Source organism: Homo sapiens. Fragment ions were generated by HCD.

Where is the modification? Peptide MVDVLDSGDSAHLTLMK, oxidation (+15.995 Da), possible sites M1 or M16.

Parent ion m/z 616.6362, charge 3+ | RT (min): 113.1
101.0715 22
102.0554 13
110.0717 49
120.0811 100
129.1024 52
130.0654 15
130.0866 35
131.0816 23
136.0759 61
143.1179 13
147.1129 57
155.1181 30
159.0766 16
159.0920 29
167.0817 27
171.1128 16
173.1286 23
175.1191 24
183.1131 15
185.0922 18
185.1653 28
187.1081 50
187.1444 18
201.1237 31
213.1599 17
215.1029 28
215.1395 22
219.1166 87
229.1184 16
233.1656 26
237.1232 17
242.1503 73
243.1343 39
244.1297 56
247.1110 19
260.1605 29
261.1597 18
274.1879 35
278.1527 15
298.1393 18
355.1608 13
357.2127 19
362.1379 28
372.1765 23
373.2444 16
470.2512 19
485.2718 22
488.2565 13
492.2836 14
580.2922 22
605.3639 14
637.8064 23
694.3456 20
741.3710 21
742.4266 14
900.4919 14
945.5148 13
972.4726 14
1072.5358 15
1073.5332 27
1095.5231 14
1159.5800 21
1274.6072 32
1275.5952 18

b3 at 362.1379, y12²⁺ at 637.8064 and y12 at 1274.6072 can be explained by M1 but not by M16. The modified site is M1, giving M(ox)VDVLDSGDSAHLTLMK.

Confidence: 0.99
Matched peaks: 147.1129: y1; 278.1527: y2; 492.2836: y4; 605.3639: y5; 742.4266: y6; 900.4919: y8; 1072.5358: y10; 1159.5800: y11; 580.2922: y11²⁺; 1274.6072: y12; 637.8064: y12²⁺; 694.3456: y13²⁺; 247.1110: b2; 362.1379: b3; 129.1024: y1-H2O; 130.0866: y1-NH3; 183.1131: b2-CH4SO; 298.1393: b3-CH4SO; 219.1166: a2; 110.0717: immonium H